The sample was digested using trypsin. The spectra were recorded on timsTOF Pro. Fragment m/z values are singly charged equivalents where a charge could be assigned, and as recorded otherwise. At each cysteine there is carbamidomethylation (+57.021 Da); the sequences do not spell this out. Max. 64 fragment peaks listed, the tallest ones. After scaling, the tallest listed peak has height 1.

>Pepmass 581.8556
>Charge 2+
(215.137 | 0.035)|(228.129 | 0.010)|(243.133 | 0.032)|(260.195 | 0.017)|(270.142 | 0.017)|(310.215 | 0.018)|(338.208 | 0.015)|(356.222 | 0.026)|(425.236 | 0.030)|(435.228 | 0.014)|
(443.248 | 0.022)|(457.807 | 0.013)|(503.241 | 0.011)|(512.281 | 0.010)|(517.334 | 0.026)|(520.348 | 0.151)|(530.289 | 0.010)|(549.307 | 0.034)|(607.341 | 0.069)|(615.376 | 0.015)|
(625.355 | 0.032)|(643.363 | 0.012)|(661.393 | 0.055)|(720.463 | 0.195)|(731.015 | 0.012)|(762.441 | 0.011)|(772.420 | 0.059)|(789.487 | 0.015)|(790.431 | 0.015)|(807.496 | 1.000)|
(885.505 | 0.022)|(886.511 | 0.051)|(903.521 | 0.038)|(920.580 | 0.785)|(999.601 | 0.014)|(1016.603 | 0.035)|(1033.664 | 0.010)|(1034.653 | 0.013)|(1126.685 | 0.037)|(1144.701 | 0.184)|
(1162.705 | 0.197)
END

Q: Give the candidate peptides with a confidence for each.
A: ELISK[Lactyl]FLLK (90%)

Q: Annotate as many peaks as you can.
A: 215.137 [a2]; 243.133 [b2]; 260.195 [y2]; 338.208 [b3-H2O]; 425.236 [b4-H2O]; 443.248 [b4]; 517.334 [y8²⁺]; 520.348 [y4]; 625.355 [b5-H2O]; 643.363 [b5]; 720.463 [y5]; 762.441 [a6]; 772.420 [b6-H2O]; 789.487 [y6-H2O]; 790.431 [b6]; 807.496 [y6]; 885.505 [b7-H2O]; 903.521 [b7]; 920.580 [y7]; 1016.603 [b8]; 1033.664 [y8]; 1162.705 [p]

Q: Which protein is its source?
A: Serine (or cysteine) peptidase inhibitor, clade A, member 1C (Serpina1c, A0A0R4J0X5), residues 288 to 296.

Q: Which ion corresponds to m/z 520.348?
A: m/z 520.348, ion y4, the last 4 residues (FLLK), charge 1+.

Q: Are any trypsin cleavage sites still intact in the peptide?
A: No site was missed.